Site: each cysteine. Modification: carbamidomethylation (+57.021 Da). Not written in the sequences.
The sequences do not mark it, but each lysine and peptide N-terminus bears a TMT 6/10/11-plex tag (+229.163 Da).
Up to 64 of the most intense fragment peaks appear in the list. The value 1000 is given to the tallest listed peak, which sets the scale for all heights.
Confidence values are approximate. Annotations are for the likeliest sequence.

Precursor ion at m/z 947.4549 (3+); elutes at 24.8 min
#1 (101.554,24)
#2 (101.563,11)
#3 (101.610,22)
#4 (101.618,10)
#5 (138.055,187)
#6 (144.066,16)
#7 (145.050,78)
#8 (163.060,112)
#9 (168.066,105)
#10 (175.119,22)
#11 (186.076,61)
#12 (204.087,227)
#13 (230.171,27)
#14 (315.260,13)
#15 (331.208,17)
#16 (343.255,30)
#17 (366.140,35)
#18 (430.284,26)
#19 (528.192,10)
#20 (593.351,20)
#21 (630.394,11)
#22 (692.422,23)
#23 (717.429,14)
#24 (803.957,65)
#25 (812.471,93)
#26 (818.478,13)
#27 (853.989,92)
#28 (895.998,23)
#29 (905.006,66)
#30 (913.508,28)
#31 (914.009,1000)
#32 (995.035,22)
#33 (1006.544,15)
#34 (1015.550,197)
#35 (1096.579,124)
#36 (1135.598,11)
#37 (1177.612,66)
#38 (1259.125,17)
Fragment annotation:
* 175.12 = y1
* 331.21 = y3
* 630.39 = y6
* 717.43 = y7
* 818.48 = y8
* 343.26 = b1
* 430.28 = b2
* 593.35 = b3
* 692.42 = b4
* 1177.61 = b9-NH3
* 315.26 = a1
* 138.06 = ox HexNAc fragment
* 144.07 = ox HexNAc fragment
* 168.07 = ox HexNAc-2H2O
* 186.08 = ox HexNAc-H2O
* 204.09 = ox HexNAc
* 366.14 = ox HexHexNAc
* 528.19 = ox Hex2HexNAc
* 812.47 = Y0 2+
* 914.01 = Y1 2+
* 1015.55 = Y2 2+
* 1096.58 = Y3 2+
* 230.17 = tag ion
Proposed peptides:
1. LSYVN(HexNAc2Hex5)TSSLVGVR: good
Mods: an N-glycan of composition HexNAc2Hex5 on N5 | Formula: C115[13C]4H199N20[15N]O57 | Calculated mass: 2839.3423 Da | Cleavages seen: 9 of 12 | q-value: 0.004 | Order not shown by the fragments: S8-V10, G11-V12

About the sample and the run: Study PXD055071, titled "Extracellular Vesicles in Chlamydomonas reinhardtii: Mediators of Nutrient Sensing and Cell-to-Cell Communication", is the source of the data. Sample organism: Chlamydomonas reinhardtii. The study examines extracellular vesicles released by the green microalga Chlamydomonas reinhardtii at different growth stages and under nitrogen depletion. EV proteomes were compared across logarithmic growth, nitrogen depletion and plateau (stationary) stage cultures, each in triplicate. Conditions of this sample: material: extracellular vesicles from culture medium. The protein sample was treated with trypsin for digestion. The instrument was Orbitrap Fusion, and the fragmentation method was HCD.